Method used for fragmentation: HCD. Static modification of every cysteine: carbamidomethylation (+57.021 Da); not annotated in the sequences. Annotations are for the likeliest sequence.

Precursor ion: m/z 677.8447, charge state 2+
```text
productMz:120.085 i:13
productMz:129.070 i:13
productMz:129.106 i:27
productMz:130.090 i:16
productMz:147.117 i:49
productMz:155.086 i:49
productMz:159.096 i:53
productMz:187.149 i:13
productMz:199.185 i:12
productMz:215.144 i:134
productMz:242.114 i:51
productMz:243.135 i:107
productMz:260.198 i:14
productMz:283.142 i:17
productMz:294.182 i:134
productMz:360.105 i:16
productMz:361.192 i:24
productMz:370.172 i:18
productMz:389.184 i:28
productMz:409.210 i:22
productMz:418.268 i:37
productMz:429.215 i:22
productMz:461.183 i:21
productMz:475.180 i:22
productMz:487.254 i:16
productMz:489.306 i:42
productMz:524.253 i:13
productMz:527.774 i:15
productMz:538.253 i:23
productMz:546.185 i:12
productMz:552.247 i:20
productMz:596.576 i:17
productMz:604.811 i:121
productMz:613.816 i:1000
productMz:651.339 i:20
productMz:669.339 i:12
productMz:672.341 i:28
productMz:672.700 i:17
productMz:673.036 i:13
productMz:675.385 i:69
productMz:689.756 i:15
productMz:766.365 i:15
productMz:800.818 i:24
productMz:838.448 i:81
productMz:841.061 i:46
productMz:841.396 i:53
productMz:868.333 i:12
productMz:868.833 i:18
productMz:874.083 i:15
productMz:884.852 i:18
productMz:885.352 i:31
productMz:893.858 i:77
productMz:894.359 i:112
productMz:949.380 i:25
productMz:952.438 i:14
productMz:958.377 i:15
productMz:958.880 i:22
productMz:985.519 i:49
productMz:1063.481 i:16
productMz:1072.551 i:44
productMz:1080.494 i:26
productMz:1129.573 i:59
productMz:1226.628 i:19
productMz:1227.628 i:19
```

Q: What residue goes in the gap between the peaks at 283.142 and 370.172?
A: The separation is 87.030, consistent with serine (S) at residue mass 87.032.

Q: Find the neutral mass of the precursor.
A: 1353.675 Da, the result of (m/z minus 1.00728) times 2.

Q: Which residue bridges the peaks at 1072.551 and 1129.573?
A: Observed difference: 57.022. Matching residue: glycine (G). Residue mass: 57.021.

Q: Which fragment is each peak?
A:
int. PGS	242.114
y2	260.198
b4	283.142
b5	370.172
int. PGSF	389.184
y4	418.268
y5	489.306
y9-H2O(2+)	527.774
int. PGSFY	552.247
y11-H2O(2+)	604.811
y11(2+)	613.816
precursor-NH3(2+)	669.339
y6	675.385
y7	838.448
y8	985.519
y9	1072.551
y10	1129.573
y11	1226.628
y11 M+1	1227.628

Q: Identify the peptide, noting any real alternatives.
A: GAPGSFYWAGTIK - 99%